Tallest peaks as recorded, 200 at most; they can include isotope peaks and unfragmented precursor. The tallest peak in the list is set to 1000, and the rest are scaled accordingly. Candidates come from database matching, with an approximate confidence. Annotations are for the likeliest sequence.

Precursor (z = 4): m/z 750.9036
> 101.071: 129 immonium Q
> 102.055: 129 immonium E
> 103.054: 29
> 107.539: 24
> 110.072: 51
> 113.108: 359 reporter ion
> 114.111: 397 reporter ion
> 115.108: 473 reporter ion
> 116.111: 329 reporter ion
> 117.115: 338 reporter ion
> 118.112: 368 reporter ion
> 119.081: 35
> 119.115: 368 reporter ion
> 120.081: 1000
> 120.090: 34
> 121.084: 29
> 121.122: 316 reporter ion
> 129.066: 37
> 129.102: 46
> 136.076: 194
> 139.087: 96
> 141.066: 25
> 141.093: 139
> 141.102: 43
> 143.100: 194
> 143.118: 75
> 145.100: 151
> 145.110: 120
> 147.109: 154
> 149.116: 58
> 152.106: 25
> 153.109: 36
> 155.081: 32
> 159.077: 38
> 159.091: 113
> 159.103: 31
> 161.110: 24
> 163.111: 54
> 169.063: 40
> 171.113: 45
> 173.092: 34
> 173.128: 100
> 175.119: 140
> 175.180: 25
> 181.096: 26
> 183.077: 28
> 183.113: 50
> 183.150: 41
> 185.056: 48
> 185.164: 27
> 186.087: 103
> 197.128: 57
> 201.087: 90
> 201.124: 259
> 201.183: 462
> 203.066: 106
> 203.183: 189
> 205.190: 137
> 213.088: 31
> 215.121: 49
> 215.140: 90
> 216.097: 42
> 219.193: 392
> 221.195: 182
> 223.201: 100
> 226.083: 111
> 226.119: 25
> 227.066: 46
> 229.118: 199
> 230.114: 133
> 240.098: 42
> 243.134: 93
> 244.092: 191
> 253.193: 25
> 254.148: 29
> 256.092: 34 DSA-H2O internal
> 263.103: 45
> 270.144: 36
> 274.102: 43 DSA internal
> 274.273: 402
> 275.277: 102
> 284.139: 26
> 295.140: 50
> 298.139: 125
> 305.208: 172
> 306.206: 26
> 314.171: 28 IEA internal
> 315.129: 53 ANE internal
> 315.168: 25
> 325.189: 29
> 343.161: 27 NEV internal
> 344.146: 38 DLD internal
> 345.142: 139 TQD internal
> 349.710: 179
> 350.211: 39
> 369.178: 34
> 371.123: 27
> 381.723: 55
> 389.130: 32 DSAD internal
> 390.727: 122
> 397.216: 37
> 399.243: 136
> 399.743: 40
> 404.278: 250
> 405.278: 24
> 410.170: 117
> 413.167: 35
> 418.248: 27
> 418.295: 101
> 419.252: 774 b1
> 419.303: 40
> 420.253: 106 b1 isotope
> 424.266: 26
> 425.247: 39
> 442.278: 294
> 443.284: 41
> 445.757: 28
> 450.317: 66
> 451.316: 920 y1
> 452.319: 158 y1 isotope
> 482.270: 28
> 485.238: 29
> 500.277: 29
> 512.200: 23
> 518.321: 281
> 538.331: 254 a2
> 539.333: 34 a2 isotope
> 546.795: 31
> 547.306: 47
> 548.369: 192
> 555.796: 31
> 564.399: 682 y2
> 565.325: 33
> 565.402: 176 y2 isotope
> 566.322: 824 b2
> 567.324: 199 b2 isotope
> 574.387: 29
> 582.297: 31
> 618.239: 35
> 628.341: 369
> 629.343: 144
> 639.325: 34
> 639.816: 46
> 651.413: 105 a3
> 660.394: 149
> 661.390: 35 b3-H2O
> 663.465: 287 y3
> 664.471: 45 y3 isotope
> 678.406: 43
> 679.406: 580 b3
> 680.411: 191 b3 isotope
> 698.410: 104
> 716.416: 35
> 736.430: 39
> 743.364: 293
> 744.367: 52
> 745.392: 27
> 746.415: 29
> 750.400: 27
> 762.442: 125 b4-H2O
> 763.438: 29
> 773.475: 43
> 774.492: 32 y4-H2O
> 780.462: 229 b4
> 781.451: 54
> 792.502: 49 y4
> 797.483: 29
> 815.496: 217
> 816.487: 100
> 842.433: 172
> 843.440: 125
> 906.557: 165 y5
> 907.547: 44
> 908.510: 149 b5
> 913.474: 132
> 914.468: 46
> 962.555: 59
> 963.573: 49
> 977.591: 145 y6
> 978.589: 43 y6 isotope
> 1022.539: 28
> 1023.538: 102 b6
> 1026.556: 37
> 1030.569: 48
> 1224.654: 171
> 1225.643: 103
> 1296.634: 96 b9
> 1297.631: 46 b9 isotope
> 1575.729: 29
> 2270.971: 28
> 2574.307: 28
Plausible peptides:
* (itraq8)-NFLTQDSADLDSIEAVANEVLK(itraq8) (prob. 99%)
Mods: an iTRAQ 8-plex tag on the N-terminus and an iTRAQ 8-plex tag on K22; Formula: C117[13C]14H214N32[15N]2O45; Monoisotopic mass: 2999.5913 Da; Matched intensity: 43%; Cleavages seen: 13 of 21; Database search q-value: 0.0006; From protein: Laminin subunit beta-1 (LAMB1, P07942); Location: 1509-1530; Protein's organism: Homo sapiens; Neutral mass: 2999.585 Da
Likely also present: (itraq8)-VNPTVFFDIAVDGEPLGR (3+, m/z 750.74): y1 175.119, y4 442.278, b2 518.321, y6 628.341, b4 716.416, y7 743.364, y8 842.433, y9 913.474, b6 962.555, y10 1026.556, b8 1224.654

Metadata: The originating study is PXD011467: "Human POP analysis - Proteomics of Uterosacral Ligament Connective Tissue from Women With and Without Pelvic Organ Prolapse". Source organism: Homo sapiens. Sample conditions: material: uterosacral ligament connective tissue. Proteins were cut into peptides with trypsin. Analysis was carried out on Q Exactive.